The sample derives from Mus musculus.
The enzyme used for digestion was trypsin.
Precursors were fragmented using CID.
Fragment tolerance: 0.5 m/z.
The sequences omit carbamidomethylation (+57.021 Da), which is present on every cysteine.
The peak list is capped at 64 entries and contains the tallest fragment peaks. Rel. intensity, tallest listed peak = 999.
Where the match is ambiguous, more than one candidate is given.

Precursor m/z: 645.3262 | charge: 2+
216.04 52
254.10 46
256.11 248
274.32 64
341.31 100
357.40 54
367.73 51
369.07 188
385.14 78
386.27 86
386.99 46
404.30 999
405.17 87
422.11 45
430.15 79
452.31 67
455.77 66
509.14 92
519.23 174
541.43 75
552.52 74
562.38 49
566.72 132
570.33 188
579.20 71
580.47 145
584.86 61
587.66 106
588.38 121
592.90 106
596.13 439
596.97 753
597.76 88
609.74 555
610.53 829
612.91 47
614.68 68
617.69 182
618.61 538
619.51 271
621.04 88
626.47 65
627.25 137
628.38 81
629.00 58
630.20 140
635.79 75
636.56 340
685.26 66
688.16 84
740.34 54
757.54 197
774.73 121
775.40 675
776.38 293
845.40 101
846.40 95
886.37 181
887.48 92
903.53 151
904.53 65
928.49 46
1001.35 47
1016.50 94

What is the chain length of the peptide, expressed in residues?
Residues: 12.

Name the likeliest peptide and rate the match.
{"DASLKQQDTGAR": "confident"}

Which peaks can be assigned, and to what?
mz,ion
256.11,b3-H2O
386.27,y4-H2O or b7^2+
404.30,y4
405.17,y4 isotope
452.31,y8^2+
519.23,y5
552.52,y10^2+
626.47,b6-NH3
636.56,p-H2O^2+
775.40,y7
776.38,y7 isotope
886.37,b8
887.48,b8 isotope
903.53,y8
904.53,y8 isotope
1016.50,y9

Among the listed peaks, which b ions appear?
b8.

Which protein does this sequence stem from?
Epiplakin (Eppk1, Q8R0W0), residues 2590 to 2601.

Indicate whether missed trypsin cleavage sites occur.
missed=1; after K5.

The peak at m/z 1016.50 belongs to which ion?
The identity of the m/z 1016.50 peak is y9: the last 9 residues (LKQQDTGAR), charge 1+.